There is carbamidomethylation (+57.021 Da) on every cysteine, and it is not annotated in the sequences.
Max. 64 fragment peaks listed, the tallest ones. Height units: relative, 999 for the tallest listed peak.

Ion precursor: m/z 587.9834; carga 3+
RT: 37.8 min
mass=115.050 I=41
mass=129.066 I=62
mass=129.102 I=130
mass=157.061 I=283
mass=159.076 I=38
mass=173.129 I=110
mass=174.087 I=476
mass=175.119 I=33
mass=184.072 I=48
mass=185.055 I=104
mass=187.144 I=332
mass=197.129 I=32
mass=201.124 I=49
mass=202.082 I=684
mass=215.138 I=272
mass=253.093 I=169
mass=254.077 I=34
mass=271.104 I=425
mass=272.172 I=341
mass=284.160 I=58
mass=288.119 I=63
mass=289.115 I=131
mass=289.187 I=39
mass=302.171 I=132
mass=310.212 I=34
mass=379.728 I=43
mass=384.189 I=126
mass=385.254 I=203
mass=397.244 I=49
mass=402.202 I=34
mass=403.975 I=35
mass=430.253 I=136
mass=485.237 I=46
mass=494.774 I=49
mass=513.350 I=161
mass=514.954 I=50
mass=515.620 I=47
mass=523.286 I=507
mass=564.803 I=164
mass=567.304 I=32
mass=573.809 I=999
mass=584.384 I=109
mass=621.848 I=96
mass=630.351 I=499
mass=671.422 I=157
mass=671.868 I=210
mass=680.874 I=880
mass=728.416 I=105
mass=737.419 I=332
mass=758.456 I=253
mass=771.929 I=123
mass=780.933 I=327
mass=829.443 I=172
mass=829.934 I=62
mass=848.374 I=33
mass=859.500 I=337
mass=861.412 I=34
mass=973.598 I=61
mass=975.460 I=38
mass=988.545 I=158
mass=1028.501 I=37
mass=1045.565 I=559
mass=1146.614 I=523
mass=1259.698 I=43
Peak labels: internal TG (159.076), internal SL-CO (173.129), a2 (174.087), y1 (175.119), b2-H2O (184.072), b2-NH3 (185.055), internal LT-CO (187.144), internal LT-H2O (197.129), internal SL (201.124), b2 (202.082), internal LT (215.138), b3-H2O (271.104), y2 (272.172), internal SLT-H2O (284.160), internal TGE (288.119), b3 (289.115), internal SLT (302.171), y7^2 (379.728), b4-H2O (384.189), y3 (385.254), b4 (402.202), y8^2 (430.253), b5-H2O (485.237), y9^2 (494.774), y4 (513.350), y10^2 (523.286), y11-H2O^2 (564.803), y11^2 (573.809), y5 (584.384), y12^2 (630.351), y6 (671.422), y13-H2O^2 (671.868), y13^2 (680.874), y14-H2O^2 (728.416), y14^2 (737.419), y7 (758.456), y15-H2O^2 (771.929), y15^2 (780.933), y8 (859.500), y9 (988.545), y10 (1045.565), y11 (1146.614), y12 (1259.698)
Peptide call: NSSLTLTGETSSAKLPR
Confidence: 0.99
Mods: none | Chemical formula: C73H128N22O28 | Calculated mass: 1760.9268 Da | Bond coverage: 15 of 16 | Protein: Intraflagellar transport protein 43 homolog (IFT43, Q96FT9) | Residues: 41-57 | Residues the ladder does not order: N1-S2

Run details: Source organism: Homo sapiens. Peptides were generated by digestion with trypsin. The method of fragmentation was HCD.